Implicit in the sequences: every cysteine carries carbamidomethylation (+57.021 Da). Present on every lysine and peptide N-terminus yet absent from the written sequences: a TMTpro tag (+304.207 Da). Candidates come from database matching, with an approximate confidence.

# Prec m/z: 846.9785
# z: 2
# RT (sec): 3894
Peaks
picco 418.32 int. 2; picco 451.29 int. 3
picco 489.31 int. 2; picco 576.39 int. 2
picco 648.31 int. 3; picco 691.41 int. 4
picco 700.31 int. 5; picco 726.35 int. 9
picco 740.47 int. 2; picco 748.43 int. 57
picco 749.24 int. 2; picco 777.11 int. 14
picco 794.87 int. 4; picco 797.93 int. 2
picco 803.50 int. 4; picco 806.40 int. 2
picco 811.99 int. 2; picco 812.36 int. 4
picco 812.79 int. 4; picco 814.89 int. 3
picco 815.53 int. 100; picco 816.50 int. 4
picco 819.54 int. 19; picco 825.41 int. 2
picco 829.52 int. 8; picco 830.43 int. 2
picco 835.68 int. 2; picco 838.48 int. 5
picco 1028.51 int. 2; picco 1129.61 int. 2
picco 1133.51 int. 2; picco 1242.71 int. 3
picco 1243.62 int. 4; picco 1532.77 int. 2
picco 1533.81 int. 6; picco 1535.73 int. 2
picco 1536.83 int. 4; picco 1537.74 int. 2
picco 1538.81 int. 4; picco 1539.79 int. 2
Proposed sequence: M[+15.9949]LTTGEFAAK
Probability: 0.60
Could also be: other - 0.40
Measured neutral mass: 1691.942 Da
Assignments:
- b9, 1242.71
- b3-H2O, 648.31
- y1, 451.29
- y3-NH3, 576.39
- y4, 740.47
- b5-H2O, 806.40

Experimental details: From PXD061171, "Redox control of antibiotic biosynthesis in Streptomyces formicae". This one is from Streptomyces formicae. The study examines how the formicamycin biosynthetic gene cluster in Streptomyces formicae is regulated by its pathway-specific regulators, including the redox-sensitive MarR-family repressor ForJ. Whole-cell proteomics compared wild type with a forJ deletion mutant grown on solid medium, using TMT16plex multiplexing with high-pH reversed-phase fractionation. The sample: material: whole-cell biomass; medium: SFM agar; time: 5 days growth. Cleaved with trypsin. Spectra were acquired by CID fragmentation; the instrument was Orbitrap Eclipse. Low-resolution MS/MS; allow 0.5 m/z on fragment masses.